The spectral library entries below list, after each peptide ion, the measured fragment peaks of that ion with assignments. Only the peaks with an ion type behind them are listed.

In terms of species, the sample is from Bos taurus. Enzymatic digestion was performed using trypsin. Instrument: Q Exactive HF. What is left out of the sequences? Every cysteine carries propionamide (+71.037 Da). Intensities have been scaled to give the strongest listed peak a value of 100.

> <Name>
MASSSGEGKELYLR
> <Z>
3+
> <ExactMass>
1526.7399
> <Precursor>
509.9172
136.075; I=27 (imm. Y)
175.089; I=82 (a2)
175.118; I=56 (y1)
203.084; I=34 (b2)
244.091; I=9 (int(GEG))
288.200; I=7 (y2)
402.242; I=7 (y6-H2O(2+))
439.754; I=8 (y7(2+))
451.265; I=10 (y3)
495.276; I=7 (y8-H2O(2+))
532.788; I=16 (y9(2+))
564.347; I=19 (y4)
567.299; I=9 (y10-H2O(2+))
576.308; I=33 (y10(2+))
610.813; I=8 (y11-H2O(2+))
619.819; I=34 (y11(2+))
654.331; I=15 (y12-H2O(2+))
663.338; I=100 (y12(2+))
689.851; I=12 (y13-H2O(2+))
690.349; I=18 (y13-NH3(2+))
693.391; I=36 (y5)
698.851; I=66 (y13(2+))
821.474; I=7 (y6)
878.508; I=35 (y7)
1007.546; I=6 (y8)
1064.565; I=14 (y9)
END
Estimated confidence: probable, 90%

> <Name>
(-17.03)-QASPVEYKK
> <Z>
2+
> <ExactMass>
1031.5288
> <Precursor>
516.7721
72.081; I=62 (imm. V)
84.045; I=17 (a1)
84.081; I=63 (imm. K-NH3)
101.071; I=28 (imm. Q)
102.055; I=19 (imm. E)
129.102; I=100 (y1-H2O)
130.086; I=17 (y1-NH3)
136.076; I=28 (imm. Y)
147.113; I=45 (y1)
155.081; I=10 (a2)
183.076; I=9 (b2)
270.107; I=17 (b3)
275.206; I=11 (y2)
326.173; I=14 (int(PVE))
382.221; I=75 (y6(2+))
416.728; I=8 (y7-H2O(2+))
425.734; I=9 (y7(2+))
438.272; I=9 (y3)
567.312; I=27 (y4)
666.379; I=19 (y5)
763.433; I=13 (y6)
END
Estimated confidence: confident, 99%

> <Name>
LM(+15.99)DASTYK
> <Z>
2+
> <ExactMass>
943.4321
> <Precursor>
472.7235
84.081; I=10 (imm. K-NH3)
86.097; I=100 (imm. L/I)
129.102; I=23 (y1-H2O)
130.086; I=12 (y1-NH3)
136.075; I=9 (imm. Y)
147.112; I=13 (y1)
310.176; I=13 (y2)
440.723; I=22 (precursor-CH4SO(2+))
569.290; I=10 (y5)
684.317; I=35 (y6)
831.350; I=14 (y7)
END
Estimated confidence: confident, 99%

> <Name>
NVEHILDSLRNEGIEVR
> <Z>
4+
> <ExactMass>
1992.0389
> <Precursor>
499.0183
158.093; I=6 (y1-NH3)
173.129; I=3 (int(SL-CO))
175.119; I=35 (y1)
183.113; I=8 (int(SL-H2O))
186.124; I=54 (a2)
193.114; I=10 (y3-H2O(2+))
197.092; I=3 (b2-NH3)
201.124; I=21 (int(SL))
214.118; I=9 (b2)
223.155; I=4 (int(HI-CO))
229.119; I=8 (int(VE))
249.099; I=36 (int(EH-H2O))
251.150; I=8 (int(HI))
257.163; I=6 (y2-NH3)
267.109; I=29 (int(EH))
274.188; I=82 (y2)
362.183; I=17 (int(EHI-H2O))
366.177; I=8 (int(VEH))
380.193; I=12 (int(EHI))
385.218; I=21 (y3-H2O)
403.230; I=100 (y3)
463.195; I=5 (b4-NH3)
480.216; I=9 (b4)
486.763; I=12 (y8(2+))
516.315; I=12 (y4)
543.308; I=10 (y9(2+))
550.972; I=21 (y14(3+))
573.335; I=15 (y5)
577.815; I=5 (y10-H2O(2+))
578.313; I=5 (y10-NH3(2+))
586.823; I=65 (y10(2+))
593.302; I=6 (b5)
593.986; I=8 (y15(3+))
627.011; I=6 (y16(3+))
635.331; I=7 (y11-H2O(2+))
635.828; I=10 (y11-NH3(2+))
644.337; I=74 (y11(2+))
691.868; I=5 (y12-H2O(2+))
700.878; I=83 (y12(2+))
730.860; I=6 (b13-NH3(2+))
739.369; I=6 (b13(2+))
757.419; I=59 (y13(2+))
816.428; I=6 (y7)
825.953; I=6 (y14(2+))
826.452; I=9 (y14(2+) M+1)
END
Estimated confidence: confident, 99%